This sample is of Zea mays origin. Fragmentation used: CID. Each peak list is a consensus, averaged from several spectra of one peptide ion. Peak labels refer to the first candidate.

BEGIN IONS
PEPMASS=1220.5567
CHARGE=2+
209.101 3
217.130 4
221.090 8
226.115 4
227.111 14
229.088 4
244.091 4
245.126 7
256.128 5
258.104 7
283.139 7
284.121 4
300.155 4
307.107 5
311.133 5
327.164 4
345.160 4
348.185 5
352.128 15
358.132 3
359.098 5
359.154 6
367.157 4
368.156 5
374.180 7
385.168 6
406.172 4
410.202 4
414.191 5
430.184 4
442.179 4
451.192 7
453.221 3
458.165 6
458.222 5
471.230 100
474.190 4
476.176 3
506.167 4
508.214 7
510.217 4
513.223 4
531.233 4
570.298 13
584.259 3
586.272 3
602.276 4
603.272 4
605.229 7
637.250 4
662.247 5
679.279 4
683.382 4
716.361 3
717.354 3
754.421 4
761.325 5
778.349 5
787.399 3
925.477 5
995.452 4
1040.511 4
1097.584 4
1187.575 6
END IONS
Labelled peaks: 209.101: y2-H2O; 217.130: int(PF-CO); 221.090: b2; 227.111: y2; 229.088: int(GNG); 245.126: int(PF); 348.185: int(VTF); 352.128: b3; 358.132: int(DGNA); 374.180: y3; 451.192: b4; 453.221: y4-H2O; 471.230: y4; 474.190: int(VC(cam)DV); 476.176: int(C(cam)DVT); 508.214: b5; 570.298: y5; 605.229: b6-NH3; 662.247: b7-NH3; 679.279: b7; 683.382: y6; 754.421: y7; 761.325: b8-NH3; 778.349: b8; 925.477: y9; 995.452: y19++; 1040.511: y10; 1187.575: y11
Putative peptide: GYMVGNGVC(cam)DVTFDGNALVPFAH
Posterior probability: 99%
Competing matches: none
Mods: carbamidomethylation on C9
Formula: C108H158N28O33S2
Calculated monoisotopic mass: 2439.0988 Da
Explained intensity: 62%
Backbone bonds with an ion: 15 of 22